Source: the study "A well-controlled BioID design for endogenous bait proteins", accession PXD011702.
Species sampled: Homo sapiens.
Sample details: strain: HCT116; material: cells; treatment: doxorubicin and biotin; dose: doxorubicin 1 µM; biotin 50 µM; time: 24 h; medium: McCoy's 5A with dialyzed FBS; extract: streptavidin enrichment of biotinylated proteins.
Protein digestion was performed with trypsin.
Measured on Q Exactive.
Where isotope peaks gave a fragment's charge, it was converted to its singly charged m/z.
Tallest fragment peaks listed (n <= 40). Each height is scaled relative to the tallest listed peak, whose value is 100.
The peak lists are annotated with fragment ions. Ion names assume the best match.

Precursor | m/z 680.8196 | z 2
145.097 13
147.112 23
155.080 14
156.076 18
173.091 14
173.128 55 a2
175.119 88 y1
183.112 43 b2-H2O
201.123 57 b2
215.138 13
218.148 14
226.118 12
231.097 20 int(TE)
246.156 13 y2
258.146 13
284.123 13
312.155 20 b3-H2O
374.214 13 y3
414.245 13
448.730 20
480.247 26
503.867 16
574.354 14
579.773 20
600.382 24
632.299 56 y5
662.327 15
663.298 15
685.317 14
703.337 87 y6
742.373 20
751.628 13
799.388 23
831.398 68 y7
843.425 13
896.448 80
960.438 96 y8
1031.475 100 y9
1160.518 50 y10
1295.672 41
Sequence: VTEAEQAEEQAR
Probability correct: 99%
Modified residues: none | Calculated monoisotopic mass: 1359.6266 Da | Mass error: -1.5 ppm | Matched intensity: 60% | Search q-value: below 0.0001 | From protein: Transducin beta-like protein 3 (TBL3, Q12788) | Position in protein: 635-646 | Observed mass: 1359.625 Da | Specificity: one end was not made by the enzyme | Order taken from the database: V1-T2